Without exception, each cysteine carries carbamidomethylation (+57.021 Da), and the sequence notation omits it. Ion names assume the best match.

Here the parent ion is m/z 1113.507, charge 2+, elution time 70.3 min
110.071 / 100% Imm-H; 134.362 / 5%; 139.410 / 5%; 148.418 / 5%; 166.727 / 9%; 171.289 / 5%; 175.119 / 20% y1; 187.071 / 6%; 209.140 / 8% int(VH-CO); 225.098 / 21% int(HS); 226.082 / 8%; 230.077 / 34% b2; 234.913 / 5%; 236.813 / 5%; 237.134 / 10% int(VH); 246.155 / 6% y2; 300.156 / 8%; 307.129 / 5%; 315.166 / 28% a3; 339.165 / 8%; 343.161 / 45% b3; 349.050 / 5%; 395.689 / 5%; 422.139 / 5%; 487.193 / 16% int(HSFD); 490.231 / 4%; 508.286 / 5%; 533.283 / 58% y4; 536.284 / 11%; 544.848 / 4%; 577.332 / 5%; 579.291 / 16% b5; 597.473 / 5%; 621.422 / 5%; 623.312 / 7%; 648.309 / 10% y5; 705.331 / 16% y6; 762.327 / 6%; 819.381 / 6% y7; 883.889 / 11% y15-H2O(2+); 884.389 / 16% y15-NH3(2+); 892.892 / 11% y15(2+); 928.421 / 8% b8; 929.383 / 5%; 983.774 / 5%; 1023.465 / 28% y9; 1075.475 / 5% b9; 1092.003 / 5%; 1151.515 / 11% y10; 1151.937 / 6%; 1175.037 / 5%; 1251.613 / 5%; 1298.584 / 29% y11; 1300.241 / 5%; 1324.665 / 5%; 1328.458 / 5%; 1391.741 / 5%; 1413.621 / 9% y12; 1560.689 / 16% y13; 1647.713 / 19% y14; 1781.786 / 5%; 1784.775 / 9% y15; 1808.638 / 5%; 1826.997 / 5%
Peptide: (carb)-EGLVHSFDFQGFNGDWTAR (99%)
PTMs: carbamylation on the N-terminus; Formula: C100H136N28O31; Calculated monoisotopic mass: 2224.9926 Da; Matched intensity: 74%; Source protein: Ammonium transporter Rh type C (RHCG, Q9UBD6); Measured neutral mass: 2224.999 Da; Order taken from the database: E1-G2, G11-F12, W16-T17

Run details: Source species: Homo sapiens. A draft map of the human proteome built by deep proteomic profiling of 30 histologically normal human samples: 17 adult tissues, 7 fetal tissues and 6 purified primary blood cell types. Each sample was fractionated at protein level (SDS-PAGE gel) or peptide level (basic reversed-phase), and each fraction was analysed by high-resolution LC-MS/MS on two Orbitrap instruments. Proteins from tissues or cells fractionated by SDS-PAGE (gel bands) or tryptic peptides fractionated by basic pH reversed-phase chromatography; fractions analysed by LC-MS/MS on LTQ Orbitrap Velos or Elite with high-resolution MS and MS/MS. Experimental condition: clinical group: histologically normal; time: adult; material: esophagus; extract: basic reversed-phase peptide fractionation; method: basic reversed-phase fractionation, LTQ Orbitrap Velos; fraction: 14. Proteins were digested with trypsin. These are HCD spectra.